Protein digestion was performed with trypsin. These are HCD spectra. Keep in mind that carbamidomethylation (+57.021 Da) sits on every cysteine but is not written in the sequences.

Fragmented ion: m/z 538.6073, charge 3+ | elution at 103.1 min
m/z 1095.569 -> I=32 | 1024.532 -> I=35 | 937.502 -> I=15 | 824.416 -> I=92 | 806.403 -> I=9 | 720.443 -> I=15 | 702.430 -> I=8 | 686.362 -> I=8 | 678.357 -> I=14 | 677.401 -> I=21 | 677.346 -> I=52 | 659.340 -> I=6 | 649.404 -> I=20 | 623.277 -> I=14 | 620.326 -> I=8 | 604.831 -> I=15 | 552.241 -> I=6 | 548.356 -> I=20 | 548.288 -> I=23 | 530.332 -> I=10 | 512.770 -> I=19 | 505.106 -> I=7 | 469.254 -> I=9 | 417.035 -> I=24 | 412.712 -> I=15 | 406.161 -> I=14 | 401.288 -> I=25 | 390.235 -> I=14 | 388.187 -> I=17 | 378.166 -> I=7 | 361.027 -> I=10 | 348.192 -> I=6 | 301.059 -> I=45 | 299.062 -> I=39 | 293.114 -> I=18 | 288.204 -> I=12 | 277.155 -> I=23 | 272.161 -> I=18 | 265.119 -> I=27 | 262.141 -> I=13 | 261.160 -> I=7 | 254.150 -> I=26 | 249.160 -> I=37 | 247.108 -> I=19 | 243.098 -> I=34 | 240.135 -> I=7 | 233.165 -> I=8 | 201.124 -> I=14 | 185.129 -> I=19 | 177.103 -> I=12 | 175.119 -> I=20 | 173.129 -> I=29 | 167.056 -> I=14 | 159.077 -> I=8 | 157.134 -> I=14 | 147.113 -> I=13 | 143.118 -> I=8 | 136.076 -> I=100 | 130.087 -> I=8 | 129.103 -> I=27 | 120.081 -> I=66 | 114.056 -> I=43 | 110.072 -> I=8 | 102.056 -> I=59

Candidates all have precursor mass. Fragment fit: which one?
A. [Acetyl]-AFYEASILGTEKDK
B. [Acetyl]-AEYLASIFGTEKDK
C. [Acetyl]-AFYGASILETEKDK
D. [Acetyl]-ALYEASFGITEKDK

Option B.

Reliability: firm, 99%
Marked peaks: 102.056: Imm-E | 114.056: b1+ | 120.081: Imm-F | 129.103: y1-H2O+ | 130.087: y1-NH3+ | 136.076: Imm-Y | 147.113: y1+ | 157.134: internal-LA-CO | 159.077: internal-AS | 173.129: internal-SI-CO | 185.129: internal-LA | 201.124: internal-SI | 233.165: internal-IF-CO | 243.098: b2+ | 249.160: internal-YL-CO | 254.150: internal-LAS-H2O | 261.160: internal-IF | 262.141: y2+ | 265.119: internal-EY-CO | 272.161: internal-LAS | 277.155: internal-YL | 293.114: internal-EY | 348.192: internal-YLA | 378.166: a3+ | 390.235: y3+ | 406.161: b3+ | 412.712: y7++ | 469.254: y8++ | 512.770: y9++ | 548.288: y10++ | 604.831: y11++ | 620.326: y5+ | 659.340: y6-H2O+ | 677.346: y6+ | 686.362: y12++ | 806.403: y7-H2O+ | 824.416: y7+ | 937.502: y8+ | 1024.532: y9+ | 1095.569: y10+